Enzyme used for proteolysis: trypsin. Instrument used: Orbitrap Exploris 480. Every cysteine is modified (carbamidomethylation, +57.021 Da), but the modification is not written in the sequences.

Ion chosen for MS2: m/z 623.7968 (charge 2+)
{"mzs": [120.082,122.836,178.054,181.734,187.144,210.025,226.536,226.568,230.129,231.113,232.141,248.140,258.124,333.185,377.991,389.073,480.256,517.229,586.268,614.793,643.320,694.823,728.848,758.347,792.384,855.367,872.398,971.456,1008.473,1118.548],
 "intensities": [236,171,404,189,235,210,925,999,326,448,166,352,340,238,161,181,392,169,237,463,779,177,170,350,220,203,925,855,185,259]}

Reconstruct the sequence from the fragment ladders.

Precursor: m/z 623.7968; charge: 2+; neutral mass: 1245.579 Da.

Here is the y series, read from the C-terminus and starting from water plus a proton (19.018):
y2 232.141: +213.123 = a mass that would fit G + R, or N + V
y3 333.185: +101.044 = T
y4 480.256: +147.071 = F
y5 643.320: +163.064 = Y
y6 758.347: +115.027 = D
y7 872.398: +114.051 = N
y8 971.456: +99.058 = V
Between the last y ion and the whole peptide (MH+): 275.13 = a mass that would fit F + Q, or K + M(+15.99)

Partial sequence: {275.13}VNDYFT{213.123}.

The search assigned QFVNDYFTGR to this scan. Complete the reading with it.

QF accounts for the 275.13 gap (calc. 275.127).
GR accounts for the 213.123 gap (calc. 213.123).
The peptide's calculated mass is 1245.578 Da.

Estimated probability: 99%
Peak labels: 232.141 is y2; 333.185 is y3; 480.256 is y4; 643.320 is y5; 758.347 is y6; 872.398 is y7; 971.456 is y8; 855.367 is y7-NH3; 258.124 is b2-H2O; 586.268 is b5-H2O; 248.140 is a2; 614.793 is prec-H2O++; 120.082 is Imm-F